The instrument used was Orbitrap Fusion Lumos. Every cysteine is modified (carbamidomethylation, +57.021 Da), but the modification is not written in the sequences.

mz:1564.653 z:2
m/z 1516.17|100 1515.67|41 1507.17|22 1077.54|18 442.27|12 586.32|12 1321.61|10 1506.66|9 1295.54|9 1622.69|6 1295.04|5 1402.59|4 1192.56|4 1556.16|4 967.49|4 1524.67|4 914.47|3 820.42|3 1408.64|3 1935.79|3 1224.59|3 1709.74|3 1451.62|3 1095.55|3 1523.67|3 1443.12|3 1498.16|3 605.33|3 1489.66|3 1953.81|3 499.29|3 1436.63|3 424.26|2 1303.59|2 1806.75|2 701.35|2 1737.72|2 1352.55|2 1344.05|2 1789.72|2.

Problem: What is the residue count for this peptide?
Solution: Its length is 27 residues.

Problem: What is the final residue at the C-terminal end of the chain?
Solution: Lysine (K).

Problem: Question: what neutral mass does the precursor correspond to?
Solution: Applying (m/z − 1.00728) × 2 yields 3127.291 Da.

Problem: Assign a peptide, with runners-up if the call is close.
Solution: KVVDYSQFQES(+79.97)DDADEDYGRDSGPPTK, probability 99%

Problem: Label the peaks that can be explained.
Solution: precursor-H3PO4++ M+1 (1516.17) | precursor-H3PO4++ (1515.67) | y10+ (1077.54) | b4+ (442.27) | y6+ (586.32) | y12+ (1321.61) | b23-H3PO4++ M+1 (1295.54) | y15+ (1622.69) | b23-H3PO4++ (1295.04) | y11+ (1192.56) | precursor-NH3++ (1556.16) | b8+ (967.49) | b13-H3PO4+ M+1 (1524.67) | y9+ (914.47) | b7+ (820.42) | b12-H3PO4+ (1408.64) | y18-H3PO4+ (1935.79) | b10+ (1224.59) | b15-H3PO4+ (1709.74) | y26-H3PO4++ (1451.62) | b9+ (1095.55) | b13-H3PO4+ (1523.67) | b5+ (605.33) | y14-H2O+ (1489.66) | b17-H3PO4+ (1953.81) | y5+ (499.29) | y13+ (1436.63) | b4-H2O+ (424.26) | y12-H2O+ (1303.59) | y17-H3PO4+ (1806.75) | y7+ (701.35) | y16+ (1737.72) | y24-H3PO4++ (1352.55)

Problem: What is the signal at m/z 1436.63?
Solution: Assignment for m/z 1436.63: y13+, i.e. the last 13 residues (DEDYGRDSGPPTK), charge 1+.

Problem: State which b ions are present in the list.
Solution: b4, b5, b7, b8, b9 and b10.

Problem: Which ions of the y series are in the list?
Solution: y5, y6, y7, y9, y10, y11, y12, y13, y15 and y16.